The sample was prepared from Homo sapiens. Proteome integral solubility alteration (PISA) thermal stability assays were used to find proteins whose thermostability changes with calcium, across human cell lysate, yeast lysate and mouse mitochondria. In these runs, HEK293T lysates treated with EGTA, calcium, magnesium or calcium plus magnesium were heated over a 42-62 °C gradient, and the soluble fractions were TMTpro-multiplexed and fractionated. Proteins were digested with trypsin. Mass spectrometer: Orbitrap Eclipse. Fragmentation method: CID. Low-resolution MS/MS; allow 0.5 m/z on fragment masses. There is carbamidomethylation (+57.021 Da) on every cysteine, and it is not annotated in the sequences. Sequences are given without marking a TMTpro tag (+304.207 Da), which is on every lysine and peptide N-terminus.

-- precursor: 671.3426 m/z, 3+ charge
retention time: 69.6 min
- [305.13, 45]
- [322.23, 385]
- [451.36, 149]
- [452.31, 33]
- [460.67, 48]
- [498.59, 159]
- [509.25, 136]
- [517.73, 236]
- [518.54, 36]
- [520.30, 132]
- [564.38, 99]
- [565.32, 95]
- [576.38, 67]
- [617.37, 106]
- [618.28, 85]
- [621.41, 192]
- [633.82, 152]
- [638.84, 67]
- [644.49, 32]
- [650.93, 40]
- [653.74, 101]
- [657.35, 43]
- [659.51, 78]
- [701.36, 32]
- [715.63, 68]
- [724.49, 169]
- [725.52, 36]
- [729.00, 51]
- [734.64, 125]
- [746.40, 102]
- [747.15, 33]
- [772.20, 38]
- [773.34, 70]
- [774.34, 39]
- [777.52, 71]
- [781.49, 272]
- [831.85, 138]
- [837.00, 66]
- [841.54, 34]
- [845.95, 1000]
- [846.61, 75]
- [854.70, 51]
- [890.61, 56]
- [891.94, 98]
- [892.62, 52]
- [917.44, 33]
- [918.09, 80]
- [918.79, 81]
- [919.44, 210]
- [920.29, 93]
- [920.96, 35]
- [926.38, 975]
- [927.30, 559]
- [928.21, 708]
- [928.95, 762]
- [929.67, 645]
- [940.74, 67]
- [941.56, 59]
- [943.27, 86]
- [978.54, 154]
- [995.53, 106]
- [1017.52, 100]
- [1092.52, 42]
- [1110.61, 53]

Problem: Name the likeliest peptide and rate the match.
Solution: SQPERDW(+31.99)VLNEFR 90%

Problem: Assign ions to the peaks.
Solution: [(305.13, "y2-17"), (322.23, "y2"), (451.36, "y3"), (452.31, "y3 M+1"), (498.59, "y7^2 or y11^3"), (509.25, "b6^2"), (520.30, "b2"), (565.32, "y4"), (617.37, "b3"), (633.82, "y9^2"), (724.49, "b9^2"), (746.40, "b4"), (777.52, "y6"), (781.49, "b10^2"), (845.95, "b11^2"), (919.44, "b12^2"), (995.53, "y7"), (1017.52, "b6"), (1092.52, "y8-18"), (1110.61, "y8")]

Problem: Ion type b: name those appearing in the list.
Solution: b2, b3, b4, b6, b9, b10, b11 and b12.

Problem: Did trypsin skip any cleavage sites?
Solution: Cleavage did not occur after R5; the total is 1.

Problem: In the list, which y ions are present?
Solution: y2, y3, y4, y6, y7, y8 and y9.

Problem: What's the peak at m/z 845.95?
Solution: That's b11^2 at m/z 845.95, in other words the first 11 residues (SQPERDWVLNE), charge 2+.